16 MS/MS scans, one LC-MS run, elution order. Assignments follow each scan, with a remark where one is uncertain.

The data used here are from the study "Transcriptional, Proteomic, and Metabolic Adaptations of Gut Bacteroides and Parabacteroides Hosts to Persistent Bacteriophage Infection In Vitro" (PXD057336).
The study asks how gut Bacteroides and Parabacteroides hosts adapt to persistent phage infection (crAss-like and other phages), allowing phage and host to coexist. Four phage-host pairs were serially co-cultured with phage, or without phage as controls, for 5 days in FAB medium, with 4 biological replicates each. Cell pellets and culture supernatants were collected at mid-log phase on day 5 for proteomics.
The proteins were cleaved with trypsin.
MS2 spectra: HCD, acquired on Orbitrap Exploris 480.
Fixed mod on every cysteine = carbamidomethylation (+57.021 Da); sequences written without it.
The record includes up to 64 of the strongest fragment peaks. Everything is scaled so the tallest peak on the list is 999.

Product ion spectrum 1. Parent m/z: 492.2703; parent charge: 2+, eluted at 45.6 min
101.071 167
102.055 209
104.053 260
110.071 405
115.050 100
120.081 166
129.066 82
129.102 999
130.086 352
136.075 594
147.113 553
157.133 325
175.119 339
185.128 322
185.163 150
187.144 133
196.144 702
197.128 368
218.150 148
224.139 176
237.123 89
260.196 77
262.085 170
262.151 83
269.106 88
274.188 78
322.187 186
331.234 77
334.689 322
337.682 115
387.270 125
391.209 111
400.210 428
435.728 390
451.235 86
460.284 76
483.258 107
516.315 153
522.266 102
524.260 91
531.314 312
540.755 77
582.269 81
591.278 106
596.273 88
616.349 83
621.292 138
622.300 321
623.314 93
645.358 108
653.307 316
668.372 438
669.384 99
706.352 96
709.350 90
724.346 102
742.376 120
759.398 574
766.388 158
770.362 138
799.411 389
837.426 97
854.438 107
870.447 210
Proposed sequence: LAMHAELAK
Chance of being right: 0.99
Also possible: none
Bond coverage: 8 of 8; Precursor neutral mass: 982.526 Da
Annotated peaks: 129.102 y(1)-H2O, 147.113 y(1), 668.372 y(6), 400.210 y(7)²⁺, 110.071 Imm-H, 435.728 y(8)²⁺, 799.411 y(7), 130.086 y(1)-NH3, 157.133 a(2), 334.689 y(6)²⁺, 185.128 b(2), 653.307 b(6), 531.314 y(5), 104.053 Imm-M, 870.447 y(8), 102.055 Imm-E, 766.388 b(7), 218.150 y(2), 391.209 y(7)-H2O²⁺, 837.426 b(8), 524.260 b(5), 269.106 internal MH, 331.234 y(3)

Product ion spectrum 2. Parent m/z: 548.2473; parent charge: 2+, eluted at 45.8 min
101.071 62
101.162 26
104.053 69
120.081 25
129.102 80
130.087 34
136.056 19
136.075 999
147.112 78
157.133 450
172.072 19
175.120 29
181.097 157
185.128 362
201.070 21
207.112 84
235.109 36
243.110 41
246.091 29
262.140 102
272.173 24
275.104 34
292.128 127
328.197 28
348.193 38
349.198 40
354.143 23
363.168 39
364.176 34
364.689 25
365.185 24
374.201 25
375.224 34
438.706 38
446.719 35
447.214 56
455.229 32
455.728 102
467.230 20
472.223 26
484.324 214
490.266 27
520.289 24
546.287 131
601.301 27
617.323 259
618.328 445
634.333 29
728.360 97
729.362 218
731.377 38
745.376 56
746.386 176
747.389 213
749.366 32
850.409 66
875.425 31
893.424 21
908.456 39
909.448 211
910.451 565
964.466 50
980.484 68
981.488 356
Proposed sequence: MNTN(deam)NFTPR
Chance of being right: 0.80
Also possible: MNTNN(deam)FTPR (confidence 0.05)
Localization is not certain.
From protein: Putative AAA-ATPase (BILFYP9_00017, A0A6N2QUE7); Precursor neutral mass: 1094.480 Da
Annotated peaks under the best match: 104.053 Imm-M, 850.409 y(7), 749.366 y(6), 634.333 y(5), 175.120 y(1), 246.091 b(2), 120.081 Imm-F, 272.173 y(2), 520.289 y(4)

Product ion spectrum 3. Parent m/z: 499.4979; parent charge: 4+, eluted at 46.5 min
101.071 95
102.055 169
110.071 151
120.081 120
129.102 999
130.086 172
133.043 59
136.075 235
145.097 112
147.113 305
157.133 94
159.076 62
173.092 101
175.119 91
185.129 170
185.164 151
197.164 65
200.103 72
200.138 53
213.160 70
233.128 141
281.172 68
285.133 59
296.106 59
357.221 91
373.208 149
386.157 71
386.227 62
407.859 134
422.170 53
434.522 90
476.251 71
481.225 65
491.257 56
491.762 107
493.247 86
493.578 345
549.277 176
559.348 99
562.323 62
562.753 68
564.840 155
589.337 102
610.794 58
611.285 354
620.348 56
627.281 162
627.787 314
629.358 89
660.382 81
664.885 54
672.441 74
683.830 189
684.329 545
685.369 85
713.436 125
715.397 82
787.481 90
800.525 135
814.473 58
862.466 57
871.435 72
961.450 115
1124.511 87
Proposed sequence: AKEFIANPYN(deam)DETKPEK
Chance of being right: 0.95
Also possible: none
Bond coverage: 9 of 16; Precursor neutral mass: 1993.962 Da
Annotated peaks: 129.102 y(1)-H2O, 611.285 y(10)²⁺, 147.113 y(1), 136.075 Imm-Y, 130.086 y(1)-NH3, 102.055 Imm-E, 373.208 y(3), 407.859 y(10)³⁺, 120.081 Imm-F, 961.450 y(8), 589.337 b(5), 1124.511 y(9), 660.382 b(6), 476.251 b(4), 562.753 y(9)²⁺, 481.225 y(8)²⁺, 200.138 b(2)

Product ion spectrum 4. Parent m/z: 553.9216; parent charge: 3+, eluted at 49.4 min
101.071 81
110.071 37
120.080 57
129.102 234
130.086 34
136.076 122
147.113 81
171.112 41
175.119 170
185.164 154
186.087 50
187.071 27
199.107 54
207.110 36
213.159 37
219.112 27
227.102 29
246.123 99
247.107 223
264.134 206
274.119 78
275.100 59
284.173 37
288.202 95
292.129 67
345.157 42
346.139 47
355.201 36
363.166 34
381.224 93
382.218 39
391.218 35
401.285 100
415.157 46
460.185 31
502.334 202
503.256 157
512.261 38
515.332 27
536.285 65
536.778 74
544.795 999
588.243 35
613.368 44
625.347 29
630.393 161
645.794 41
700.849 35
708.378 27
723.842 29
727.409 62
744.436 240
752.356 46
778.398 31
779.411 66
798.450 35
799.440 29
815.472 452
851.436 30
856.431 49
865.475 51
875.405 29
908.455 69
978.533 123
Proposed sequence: LPDDCTTGSSIMPHK picked at isotope +1
Chance of being right: 0.90
Also possible: none
Bond coverage: 6 of 14; Precursor neutral mass: 1658.743 Da (M+1 peak)
Annotated peaks: 129.102 y(1)-H2O, 381.224 y(3), 147.113 y(1), 856.431 y(8), 512.261 y(4), 110.071 Imm-H, 284.173 y(2), 130.086 y(1)-NH3, 625.347 y(5)

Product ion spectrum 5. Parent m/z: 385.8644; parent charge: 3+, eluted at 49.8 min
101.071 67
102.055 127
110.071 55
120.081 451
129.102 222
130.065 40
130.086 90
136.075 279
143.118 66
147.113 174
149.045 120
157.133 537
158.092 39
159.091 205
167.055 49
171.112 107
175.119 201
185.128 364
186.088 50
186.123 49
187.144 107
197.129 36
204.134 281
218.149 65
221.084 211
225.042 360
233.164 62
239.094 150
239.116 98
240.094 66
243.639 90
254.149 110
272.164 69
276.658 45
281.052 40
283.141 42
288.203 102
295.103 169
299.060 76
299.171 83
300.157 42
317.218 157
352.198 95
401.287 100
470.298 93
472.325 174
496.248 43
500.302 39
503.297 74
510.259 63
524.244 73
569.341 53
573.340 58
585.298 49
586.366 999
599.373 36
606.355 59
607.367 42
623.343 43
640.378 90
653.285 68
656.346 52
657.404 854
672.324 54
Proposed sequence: THIN(deam)GEWIGK
Chance of being right: 0.95
Also possible: none
Bond coverage: 7 of 9; From protein: V-type ATP synthase alpha chain (atpA, A0A414ZWA2); Precursor neutral mass: 1154.571 Da
Annotated peaks: 204.134 y(2), 129.102 y(1)-H2O, 159.091 Imm-W, 147.113 y(1), 317.218 y(3), 102.055 Imm-E, 239.116 b(2), 352.198 b(3), 243.639 y(4)-NH3²⁺, 130.086 y(1)-NH3, 503.297 y(4), 524.244 b(5), 653.285 b(6), 110.071 Imm-H, 186.123 y(2)-H2O, 496.248 a(5)

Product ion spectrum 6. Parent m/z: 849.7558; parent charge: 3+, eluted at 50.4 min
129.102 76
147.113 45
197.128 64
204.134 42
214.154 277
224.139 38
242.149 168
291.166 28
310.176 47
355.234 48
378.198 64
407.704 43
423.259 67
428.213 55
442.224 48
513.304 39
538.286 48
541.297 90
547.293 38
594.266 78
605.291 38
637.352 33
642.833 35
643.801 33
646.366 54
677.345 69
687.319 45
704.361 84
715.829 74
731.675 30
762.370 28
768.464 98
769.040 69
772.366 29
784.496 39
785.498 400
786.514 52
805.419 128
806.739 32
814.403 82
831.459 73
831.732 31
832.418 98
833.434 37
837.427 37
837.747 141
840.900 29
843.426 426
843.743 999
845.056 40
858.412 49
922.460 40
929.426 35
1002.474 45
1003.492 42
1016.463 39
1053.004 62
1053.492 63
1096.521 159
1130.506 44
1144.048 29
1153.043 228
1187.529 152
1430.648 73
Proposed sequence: QILSTCKATIGSVGNSDHGLESSGK picked at isotope +1
Chance of being right: 0.99
Also possible: none
Bond coverage: 21 of 24; Precursor neutral mass: 2546.246 Da (M+1 peak)
Annotated peaks: 843.743 parent-NH3³⁺, 214.154 a(2), 242.149 b(2), 1096.521 y(22)²⁺, 1187.529 y(12), 814.403 y(8), 594.266 y(12)²⁺, 129.102 y(1)-H2O, 715.829 y(15)²⁺, 1430.648 y(15), 769.040 y(23)³⁺, 677.345 y(7), 378.198 y(4), 1053.004 y(21)²⁺, 858.412 y(18)²⁺, 355.234 b(3), 1002.474 y(20)²⁺, 147.113 y(1), 687.319 y(14)²⁺, 1130.506 y(11), 407.704 y(8)²⁺, 204.134 y(2), 922.460 y(19)²⁺, 1016.463 y(10), 224.139 b(2)-H2O, 929.426 y(9), 643.801 y(13)²⁺, 806.739 y(24)³⁺, 1144.048 y(23)-H2O²⁺, 772.366 y(16)²⁺, 291.166 y(3)

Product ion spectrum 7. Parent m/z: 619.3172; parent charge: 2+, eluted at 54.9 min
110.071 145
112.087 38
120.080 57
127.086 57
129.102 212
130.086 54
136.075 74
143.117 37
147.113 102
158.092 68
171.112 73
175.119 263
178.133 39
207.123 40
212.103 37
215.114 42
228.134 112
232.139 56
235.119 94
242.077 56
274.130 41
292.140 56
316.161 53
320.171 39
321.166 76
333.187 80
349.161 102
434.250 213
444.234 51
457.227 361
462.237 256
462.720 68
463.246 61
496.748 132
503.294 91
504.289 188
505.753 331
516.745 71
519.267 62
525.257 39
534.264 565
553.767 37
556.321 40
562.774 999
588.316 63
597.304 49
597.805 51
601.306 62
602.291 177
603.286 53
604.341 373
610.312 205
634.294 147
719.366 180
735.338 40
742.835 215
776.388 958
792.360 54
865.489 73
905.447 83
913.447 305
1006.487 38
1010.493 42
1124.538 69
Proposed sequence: IGGPHGDTGLTGR
Chance of being right: 0.99
Also possible: none
Bond coverage: 12 of 12; Precursor neutral mass: 1236.620 Da
Annotated peaks: 562.774 y(12)²⁺, 776.388 y(8), 534.264 y(11)²⁺, 604.341 y(6), 457.227 y(9)²⁺, 505.753 y(10)²⁺, 913.447 y(9), 175.119 y(1), 610.312 parent-H2O²⁺, 719.366 y(7), 634.294 b(7), 110.071 Imm-H, 496.748 y(10)-H2O²⁺, 228.134 b(3), 349.161 internal GGPH, 235.119 internal PH, 503.294 y(5), 905.447 b(10), 333.187 y(3), 171.112 b(2), 1124.538 y(12), 158.092 y(1)-NH3, 519.267 b(6), 292.140 internal GPH, 232.139 y(2), 792.360 b(9), 316.161 y(3)-NH3, 444.234 b(5)-H2O, 215.114 y(2)-NH3, 1010.493 y(10), 735.338 b(8), 207.123 internal PH-CO, 525.257 y(11)-H2O²⁺, 1006.487 b(11), 112.087 Imm-R-NH3, 553.767 y(12)-H2O²⁺, 212.103 internal GGP, 143.117 a(2)

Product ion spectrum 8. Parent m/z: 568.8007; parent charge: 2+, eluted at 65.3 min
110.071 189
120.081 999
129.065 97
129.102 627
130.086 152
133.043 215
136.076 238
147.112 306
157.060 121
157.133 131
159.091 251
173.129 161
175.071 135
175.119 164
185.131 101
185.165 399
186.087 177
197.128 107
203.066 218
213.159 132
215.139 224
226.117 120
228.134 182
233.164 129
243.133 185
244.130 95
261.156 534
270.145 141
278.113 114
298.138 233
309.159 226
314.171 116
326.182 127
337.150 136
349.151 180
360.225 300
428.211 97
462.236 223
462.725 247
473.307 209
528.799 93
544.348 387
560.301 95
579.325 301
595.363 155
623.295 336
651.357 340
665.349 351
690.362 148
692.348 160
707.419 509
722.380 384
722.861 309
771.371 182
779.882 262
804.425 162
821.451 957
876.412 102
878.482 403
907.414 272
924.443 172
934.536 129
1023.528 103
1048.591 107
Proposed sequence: N(deam)SINYALVNK
Chance of being right: 0.98
Also possible: none
Bond coverage: 8 of 9; Precursor neutral mass: 1135.587 Da
Annotated peaks: 821.451 y(7), 129.102 y(1)-H2O, 261.156 y(2), 707.419 y(6), 544.348 y(5), 147.112 y(1), 360.225 y(3), 136.076 Imm-Y, 298.138 b(3)-H2O, 462.236 internal INYA, 203.066 b(2), 473.307 y(4), 349.151 internal NYA, 804.425 y(7)-NH3, 130.086 y(1)-NH3, 175.071 a(2), 934.536 y(8), 244.130 y(2)-NH3

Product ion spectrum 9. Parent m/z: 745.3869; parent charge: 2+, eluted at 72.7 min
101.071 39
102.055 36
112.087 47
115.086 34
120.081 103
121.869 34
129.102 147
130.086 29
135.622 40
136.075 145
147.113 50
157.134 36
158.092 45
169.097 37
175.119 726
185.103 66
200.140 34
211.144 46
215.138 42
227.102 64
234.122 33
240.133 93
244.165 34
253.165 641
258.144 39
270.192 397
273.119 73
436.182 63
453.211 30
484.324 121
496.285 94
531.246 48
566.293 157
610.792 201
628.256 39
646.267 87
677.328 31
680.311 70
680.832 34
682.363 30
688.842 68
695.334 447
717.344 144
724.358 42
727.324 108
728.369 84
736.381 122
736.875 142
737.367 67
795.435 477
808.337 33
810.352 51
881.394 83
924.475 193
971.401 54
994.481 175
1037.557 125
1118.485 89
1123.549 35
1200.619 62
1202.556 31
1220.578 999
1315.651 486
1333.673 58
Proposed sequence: IRPELADELYDR
Chance of being right: 0.99
Also possible: none
Bond coverage: 9 of 11; Precursor neutral mass: 1488.759 Da
Annotated peaks: 1220.578 y(10), 175.119 y(1), 253.165 b(2)-NH3, 1315.651 b(11), 795.435 b(7), 695.334 y(5), 270.192 b(2), 610.792 y(10)²⁺, 924.475 b(8), 994.481 y(8), 566.293 y(4), 136.075 Imm-Y, 736.875 parent-NH3²⁺, 1037.557 b(9), 736.381 parent-H2O²⁺, 496.285 b(4), 881.394 y(7), 273.119 y(2)-NH3, 688.842 y(11)²⁺, 227.102 internal PE, 436.182 y(3)-NH3, 1200.619 b(10), 112.087 Imm-R-NH3, 158.092 y(1)-NH3, 102.055 Imm-E, 677.328 y(5)-H2O, 1202.556 y(10)-H2O, 453.211 y(3)

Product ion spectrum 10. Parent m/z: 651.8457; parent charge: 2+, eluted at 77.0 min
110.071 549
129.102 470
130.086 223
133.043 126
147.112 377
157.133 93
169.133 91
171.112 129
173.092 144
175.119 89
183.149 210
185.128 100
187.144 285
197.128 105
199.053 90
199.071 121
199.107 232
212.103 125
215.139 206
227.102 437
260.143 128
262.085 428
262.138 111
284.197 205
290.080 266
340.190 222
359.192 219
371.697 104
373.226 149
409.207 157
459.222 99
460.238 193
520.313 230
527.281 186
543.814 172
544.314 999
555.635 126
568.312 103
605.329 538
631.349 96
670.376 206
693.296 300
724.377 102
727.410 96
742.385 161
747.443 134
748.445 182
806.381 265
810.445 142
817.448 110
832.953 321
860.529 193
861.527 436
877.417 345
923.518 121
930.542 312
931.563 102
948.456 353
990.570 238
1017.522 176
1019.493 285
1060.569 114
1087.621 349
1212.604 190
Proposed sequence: GLIAAALANM(ox)GER
Chance of being right: 0.85
Also possible: GLLAAAISNMGER (confidence 0.05)
Different peptides fit this precursor.
Bond coverage: 7 of 12; Precursor neutral mass: 1301.677 Da
Annotated peaks under the best match: 948.456 y(9), 877.417 y(8), 693.296 y(6), 1019.493 y(10), 806.381 y(7), 284.197 b(3), 742.385 y(7)-CH4SO, 171.112 b(2), 175.119 y(1)

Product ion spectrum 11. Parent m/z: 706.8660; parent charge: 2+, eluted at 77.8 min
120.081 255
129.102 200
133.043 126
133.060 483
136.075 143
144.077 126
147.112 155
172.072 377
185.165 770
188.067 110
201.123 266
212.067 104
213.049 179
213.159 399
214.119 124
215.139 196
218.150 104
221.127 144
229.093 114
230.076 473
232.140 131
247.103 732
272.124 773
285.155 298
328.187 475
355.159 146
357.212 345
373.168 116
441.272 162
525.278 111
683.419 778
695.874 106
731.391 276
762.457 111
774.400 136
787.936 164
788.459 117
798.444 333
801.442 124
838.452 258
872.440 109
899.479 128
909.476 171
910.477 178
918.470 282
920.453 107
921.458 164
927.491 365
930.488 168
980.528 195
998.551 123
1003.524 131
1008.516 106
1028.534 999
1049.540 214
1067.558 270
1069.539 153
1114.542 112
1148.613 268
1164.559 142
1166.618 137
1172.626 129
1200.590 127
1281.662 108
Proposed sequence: VLDLIAHM(ox)ASVNN
Chance of being right: 0.75
Also possible: none
Precursor neutral mass: 1411.717 Da
Annotated peaks: 185.165 a(2), 247.103 y(2), 133.060 y(1), 328.187 b(3), 230.076 y(2)-NH3, 213.159 b(2), 1067.558 b(10), 1148.613 b(11)-H2O, 1049.540 b(10)-H2O, 980.528 b(9), 910.477 b(8) isotope, 909.476 b(8), 441.272 b(4), 1166.618 b(11), 1200.590 y(11), 229.093 y(2)-H2O, 525.278 b(10)-H2O²⁺, 762.457 b(7)

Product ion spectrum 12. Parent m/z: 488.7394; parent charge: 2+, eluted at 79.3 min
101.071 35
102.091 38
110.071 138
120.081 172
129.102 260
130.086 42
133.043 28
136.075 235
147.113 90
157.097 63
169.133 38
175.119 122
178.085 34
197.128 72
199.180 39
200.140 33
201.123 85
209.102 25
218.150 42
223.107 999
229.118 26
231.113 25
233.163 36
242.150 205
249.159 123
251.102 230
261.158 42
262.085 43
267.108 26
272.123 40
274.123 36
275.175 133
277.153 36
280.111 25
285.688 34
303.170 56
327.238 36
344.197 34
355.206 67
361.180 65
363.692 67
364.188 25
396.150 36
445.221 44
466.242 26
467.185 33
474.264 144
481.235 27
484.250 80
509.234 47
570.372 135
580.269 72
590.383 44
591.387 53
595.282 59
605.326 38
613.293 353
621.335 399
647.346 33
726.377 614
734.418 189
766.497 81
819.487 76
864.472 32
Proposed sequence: SYIEEHAK
Chance of being right: 0.99
Also possible: none
Bond coverage: 7 of 7; Precursor neutral mass: 975.464 Da
Annotated peaks: 223.107 a(2), 726.377 y(6), 613.293 y(5), 129.102 y(1)-H2O, 136.075 Imm-Y, 251.102 b(2), 110.071 Imm-H, 249.159 internal YI-CO, 147.113 y(1), 201.123 y(2)-NH3, 484.250 y(4), 363.692 y(6)²⁺, 355.206 y(3), 595.282 y(5)-H2O, 509.234 internal IEEH, 445.221 y(7)²⁺, 130.086 y(1)-NH3, 218.150 y(2), 277.153 internal YI, 396.150 internal EEH, 467.185 internal EEHA, 200.140 y(2)-H2O, 267.108 internal EH, 466.242 y(4)-H2O, 209.102 internal HA, 364.188 b(3)

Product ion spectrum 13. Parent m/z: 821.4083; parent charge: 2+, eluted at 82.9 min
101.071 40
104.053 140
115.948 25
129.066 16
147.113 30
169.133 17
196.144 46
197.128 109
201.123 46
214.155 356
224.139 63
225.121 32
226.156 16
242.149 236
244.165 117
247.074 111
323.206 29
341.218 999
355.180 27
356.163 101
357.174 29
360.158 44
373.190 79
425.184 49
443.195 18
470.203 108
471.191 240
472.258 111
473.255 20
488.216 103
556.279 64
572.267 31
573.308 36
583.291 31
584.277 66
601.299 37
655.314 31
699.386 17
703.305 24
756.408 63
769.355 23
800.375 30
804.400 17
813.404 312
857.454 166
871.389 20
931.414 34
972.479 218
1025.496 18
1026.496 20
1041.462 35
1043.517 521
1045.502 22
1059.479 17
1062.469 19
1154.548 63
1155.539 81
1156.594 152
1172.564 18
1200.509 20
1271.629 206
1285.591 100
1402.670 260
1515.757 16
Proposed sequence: no reliable match
Precursor neutral mass: 1640.802 Da

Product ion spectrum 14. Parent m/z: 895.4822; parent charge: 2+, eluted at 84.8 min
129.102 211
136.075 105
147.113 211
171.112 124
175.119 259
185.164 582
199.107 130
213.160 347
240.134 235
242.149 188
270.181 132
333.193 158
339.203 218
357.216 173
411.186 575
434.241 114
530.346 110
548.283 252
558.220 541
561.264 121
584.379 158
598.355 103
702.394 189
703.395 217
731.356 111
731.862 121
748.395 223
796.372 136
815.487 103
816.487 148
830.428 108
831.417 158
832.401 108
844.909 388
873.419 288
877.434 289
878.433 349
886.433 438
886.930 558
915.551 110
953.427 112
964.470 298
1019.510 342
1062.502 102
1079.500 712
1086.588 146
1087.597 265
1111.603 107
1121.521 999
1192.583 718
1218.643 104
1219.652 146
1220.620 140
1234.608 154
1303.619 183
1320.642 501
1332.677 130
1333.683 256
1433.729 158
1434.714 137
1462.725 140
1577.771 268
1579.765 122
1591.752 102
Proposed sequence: LVGSLQLN(deam)SESINTWK
Chance of being right: 0.90
Also possible: none
Bond coverage: 13 of 15; Precursor neutral mass: 1788.950 Da
Annotated peaks: 1192.583 y(10), 1079.500 y(9), 185.164 a(2), 1320.642 y(11), 213.160 b(2), 964.470 y(8), 877.434 y(7), 1577.771 y(14), 548.283 y(4), 748.395 y(6), 339.203 b(4)-H2O, 129.102 y(1)-H2O, 147.113 y(1), 1303.619 y(11)-NH3, 357.216 b(4), 1433.729 y(12), 333.193 y(2), 270.181 b(3), 434.241 y(3), 598.355 b(6)

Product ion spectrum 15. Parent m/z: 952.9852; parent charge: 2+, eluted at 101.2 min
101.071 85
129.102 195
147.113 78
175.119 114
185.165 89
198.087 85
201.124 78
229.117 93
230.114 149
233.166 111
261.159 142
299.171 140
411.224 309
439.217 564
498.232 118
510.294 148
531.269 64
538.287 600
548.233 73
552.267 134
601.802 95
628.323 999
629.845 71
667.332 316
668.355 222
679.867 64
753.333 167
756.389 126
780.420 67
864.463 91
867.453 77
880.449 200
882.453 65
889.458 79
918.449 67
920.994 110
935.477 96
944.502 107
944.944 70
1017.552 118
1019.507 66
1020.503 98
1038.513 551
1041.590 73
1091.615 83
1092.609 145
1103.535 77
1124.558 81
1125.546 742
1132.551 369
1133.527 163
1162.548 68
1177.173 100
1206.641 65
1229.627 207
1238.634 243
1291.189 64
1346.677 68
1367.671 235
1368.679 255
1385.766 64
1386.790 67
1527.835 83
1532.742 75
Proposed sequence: EVD(-h2o)LVEISPNAQPPVCR
Chance of being right: 0.80
Also possible: E(-h2o)VDLVEISPNAQPPVCR (confidence 0.05)
Localization is not certain.
From protein: Translation initiation factor IF-3 (infC, A0A6N2RVD3); Precursor neutral mass: 1903.956 Da
Annotated peaks under the best match: 628.323 y(5), 1125.546 y(10), 538.287 b(5), 439.217 b(4), 1038.513 y(9), 1132.551 b(11)-NH3, 667.332 b(6), 411.224 a(4), 1368.679 y(12) isotope, 1238.634 y(11), 1367.671 y(12), 510.294 a(5), 756.389 y(6), 175.119 y(1), 229.117 b(2), 101.071 Imm-Q, 201.124 a(2), 867.453 b(8), 780.420 b(7), 531.269 y(4)

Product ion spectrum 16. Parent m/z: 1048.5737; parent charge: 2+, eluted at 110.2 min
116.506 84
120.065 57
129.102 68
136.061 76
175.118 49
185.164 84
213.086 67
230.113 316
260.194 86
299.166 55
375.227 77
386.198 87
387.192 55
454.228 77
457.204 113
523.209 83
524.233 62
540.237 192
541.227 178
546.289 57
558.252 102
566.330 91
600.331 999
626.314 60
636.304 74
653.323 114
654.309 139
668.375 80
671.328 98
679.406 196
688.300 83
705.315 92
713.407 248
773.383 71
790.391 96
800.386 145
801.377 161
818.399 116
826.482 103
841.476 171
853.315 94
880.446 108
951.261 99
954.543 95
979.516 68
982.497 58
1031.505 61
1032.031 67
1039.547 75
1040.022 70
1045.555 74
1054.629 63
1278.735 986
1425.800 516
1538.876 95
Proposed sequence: IGN(deam)GNTIFPGAVIGAIPQDLK
Chance of being right: 0.90
Also possible: none
Bond coverage: 10 of 20; Precursor neutral mass: 2095.133 Da
Annotated peaks: 600.331 y(5), 1278.735 y(13), 1425.800 y(14), 713.407 y(6), 540.237 b(6)-H2O, 541.227 b(6)-NH3, 841.476 y(8), 801.377 b(8)-NH3, 800.386 b(8)-H2O, 654.309 b(7)-NH3, 818.399 b(8), 653.323 b(7)-H2O, 457.204 b(5), 558.252 b(6), 671.328 b(7), 1538.876 y(15), 954.543 y(9), 386.198 internal GNTI, 260.194 y(2), 454.228 internal IPQD, 375.227 y(3), 1039.547 parent-H2O²⁺, 129.102 y(1)-H2O